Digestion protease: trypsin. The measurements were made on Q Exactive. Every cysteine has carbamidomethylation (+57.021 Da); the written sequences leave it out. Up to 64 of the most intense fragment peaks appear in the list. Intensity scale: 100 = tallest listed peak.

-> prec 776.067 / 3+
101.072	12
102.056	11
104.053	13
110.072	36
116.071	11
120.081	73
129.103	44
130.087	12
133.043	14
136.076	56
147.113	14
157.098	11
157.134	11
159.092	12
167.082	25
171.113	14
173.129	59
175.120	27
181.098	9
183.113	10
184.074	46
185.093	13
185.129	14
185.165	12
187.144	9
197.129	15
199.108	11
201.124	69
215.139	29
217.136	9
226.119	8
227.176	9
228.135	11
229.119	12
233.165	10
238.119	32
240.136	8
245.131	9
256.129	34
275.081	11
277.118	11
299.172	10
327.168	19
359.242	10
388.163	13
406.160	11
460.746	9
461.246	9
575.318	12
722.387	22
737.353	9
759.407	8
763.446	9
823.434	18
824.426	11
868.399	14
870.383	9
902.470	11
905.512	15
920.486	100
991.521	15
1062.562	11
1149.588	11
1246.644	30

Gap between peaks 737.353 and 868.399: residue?
The gap is 131.046, which matches methionine (M), residue mass 131.040.

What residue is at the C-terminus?
The residue is arginine (R).

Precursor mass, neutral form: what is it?
Applying (m/z − 1.00728) × 3 yields 2325.179 Da.

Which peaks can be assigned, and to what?
175.120  y1+ +R
359.242  y3+ +AL
575.318  y5+ +SE
722.387  y6+ +F
823.434  y7+ +T
920.486  y8+ +P
460.746  y8++
991.521  y9+ +A
1062.562  y10+ +A
1149.588  y11+ +S
1246.644  y12+ +P
185.129  b2+ +LA
461.246  b4+ +FQ(deam)
737.353  b6+ +EF
868.399  b7+ +M
902.470  y8-H2O+
157.134  a2+
238.119  internal PSA-H2O
240.136  internal AAP
256.129  internal PSA
327.168  internal PSAA
406.160  internal FQ(deam)E
102.056  E immonium
104.053  M immonium
120.081  F immonium

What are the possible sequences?
LAFQ(deam)EFMIVPSAAPTFSEALR
Assignment confidence: 0.95

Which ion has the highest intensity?
Assignment for m/z 920.486: y8+, i.e. the last 8 residues (PTFSEALR), charge 1+.

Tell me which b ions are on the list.
b2, b4, b6 and b7.

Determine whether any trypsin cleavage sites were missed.
No, none.